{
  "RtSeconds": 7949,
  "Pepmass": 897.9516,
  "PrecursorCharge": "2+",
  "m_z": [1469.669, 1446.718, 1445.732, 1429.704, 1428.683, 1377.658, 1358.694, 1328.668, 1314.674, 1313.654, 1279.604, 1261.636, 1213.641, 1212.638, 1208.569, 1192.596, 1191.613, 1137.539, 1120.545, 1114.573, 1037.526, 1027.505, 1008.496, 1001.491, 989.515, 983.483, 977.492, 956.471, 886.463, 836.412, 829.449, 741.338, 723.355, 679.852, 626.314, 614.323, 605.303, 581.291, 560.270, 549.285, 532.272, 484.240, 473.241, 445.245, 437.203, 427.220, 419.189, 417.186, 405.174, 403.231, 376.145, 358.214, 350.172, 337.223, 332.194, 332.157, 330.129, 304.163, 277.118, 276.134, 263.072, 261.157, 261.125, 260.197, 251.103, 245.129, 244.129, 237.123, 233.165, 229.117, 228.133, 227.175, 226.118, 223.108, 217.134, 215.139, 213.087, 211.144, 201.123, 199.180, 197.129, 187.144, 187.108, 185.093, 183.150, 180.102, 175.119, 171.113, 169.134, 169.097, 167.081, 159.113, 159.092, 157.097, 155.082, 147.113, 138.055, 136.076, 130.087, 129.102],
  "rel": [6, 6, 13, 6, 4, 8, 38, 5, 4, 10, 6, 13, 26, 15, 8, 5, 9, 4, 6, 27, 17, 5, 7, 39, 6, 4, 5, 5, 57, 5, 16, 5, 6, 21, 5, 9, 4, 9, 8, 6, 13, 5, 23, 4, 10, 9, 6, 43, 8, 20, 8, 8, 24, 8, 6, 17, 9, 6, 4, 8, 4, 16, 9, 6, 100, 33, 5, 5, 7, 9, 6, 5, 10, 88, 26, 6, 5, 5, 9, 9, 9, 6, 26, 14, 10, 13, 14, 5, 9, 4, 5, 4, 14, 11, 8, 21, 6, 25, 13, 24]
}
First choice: SYVSPFLDGPSLEAANK
Certainty: firm
Modifications: none
Theoretical neutral mass: 1793.8836 Da
Mass error: +2.8 ppm
Intensity explained: 62%
Backbone bonds with an ion: 13 of 16
Protein match: GYF domain-containing protein gyf-1 (gyf-1, Q09237)
Organism: Caenorhabditis elegans
Observed mass: 1793.889 Da
Fragment assignments:
* 147.113 = y1+
* 261.157 = y2+
* 332.194 = y3+
* 403.231 = y4+
* 532.272 = y5+
* 829.449 = y8+
* 886.463 = y9+
* 1001.491 = y10+
* 1114.573 = y11+
* 1261.636 = y12+
* 1358.694 = y13+
* 679.852 = y13++
* 1445.732 = y14+
* 251.103 = b2+
* 350.172 = b3+
* 437.203 = b4+
* 129.102 = y1-H2O+
* 130.087 = y1-NH3+
* 244.129 = y2-NH3+
* 983.483 = y10-H2O+
* 332.157 = b3-H2O+
* 419.189 = b4-H2O+
* 223.108 = a2+
* 155.082 = int. GP
* 157.097 = int. SP-CO
* 159.113 = int. VS-CO
* 167.081 = int. SP-H2O
* 169.097 = int. VS-H2O
* 185.093 = int. SP
* 187.108 = int. VS
* 201.123 = int. SL
* 217.134 = int. PF-CO
* 229.117 = int. LD
* 245.129 = int. PF
* 358.214 = int. PFL
* 427.220 = int. PSLE
* 445.245 = int. SPFL
* 473.241 = int. PFLD
* 136.076 = imm. Y

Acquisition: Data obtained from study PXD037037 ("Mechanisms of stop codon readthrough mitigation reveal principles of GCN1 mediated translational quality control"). The study's record names Caenorhabditis elegans and Homo sapiens. Peptides were generated by digestion with trypsin. The spectra come from Q Exactive HF, and fragmentation was by HCD.